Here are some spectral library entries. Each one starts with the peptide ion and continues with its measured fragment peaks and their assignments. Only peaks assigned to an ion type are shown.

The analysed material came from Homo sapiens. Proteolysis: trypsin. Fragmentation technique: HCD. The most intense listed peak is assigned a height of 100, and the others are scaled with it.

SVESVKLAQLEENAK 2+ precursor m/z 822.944
129.102	100	y1-18
147.113	26	y1
159.113	65	a2
187.107	75	b2
217.081	19	ES internal
316.149	25	b3
332.194	30	y3
385.172	32	b4-18
403.180	25	b4
461.235	23	y4
484.242	18	b5-18
590.280	17	y5
902.452	84	y8
1015.529	83	y9
1143.627	56	y10
Match probability: 0.99

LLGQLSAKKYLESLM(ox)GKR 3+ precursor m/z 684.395
175.122	4	y1
609.004	13	y16^3+
620.826	4	y10^2+
646.696	10	y17^3+
666.377	12	b7-17
720.397	5	y12^2+
763.914	24	y13^2+
820.457	27	y14^2+
875.971	5	y15-17^2+
884.490	10	y15^2+
903.997	5	y16-18^2+
904.495	10	y16-17^2+
913.000	100	y16^2+
960.529	4	y17-18^2+
969.545	16	y17^2+
970.045	21	y17^2+ iso1
1240.650	9	y10
1368.750	4	y11
1509.779	3	y13-17
Match probability: 0.99